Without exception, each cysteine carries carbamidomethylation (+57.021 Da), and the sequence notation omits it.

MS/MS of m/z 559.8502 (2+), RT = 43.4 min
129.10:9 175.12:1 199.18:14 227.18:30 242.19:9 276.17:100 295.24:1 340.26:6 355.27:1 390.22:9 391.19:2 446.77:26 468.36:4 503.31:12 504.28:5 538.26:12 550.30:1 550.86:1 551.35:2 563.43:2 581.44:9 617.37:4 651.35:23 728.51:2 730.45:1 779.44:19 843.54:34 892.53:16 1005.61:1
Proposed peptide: ILIKLFDTR [high]
Mods: none
Share of listed intensity explained: 94%
Bond coverage: 8 of 8
Residues the ladder does not order: none
Matched peaks: 175.12: y1, 199.18: a2, 227.18: b2, 242.19: internal-IK, 276.17: y2, 340.26: b3, 355.27: internal-LIK, 390.22: y6^2+, 391.19: y3, 446.77: y7^2+, 468.36: b4, 503.31: y8^2+, 504.28: internal-KLFD, 538.26: y4, 563.43: b5-H2O, 581.44: b5, 651.35: y5, 728.51: b6, 779.44: y6, 843.54: b7, 892.53: y7, 1005.61: y8

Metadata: Sample conditions: run type: standard. Fragmentation by HCD. The sample consists of synthetic peptides.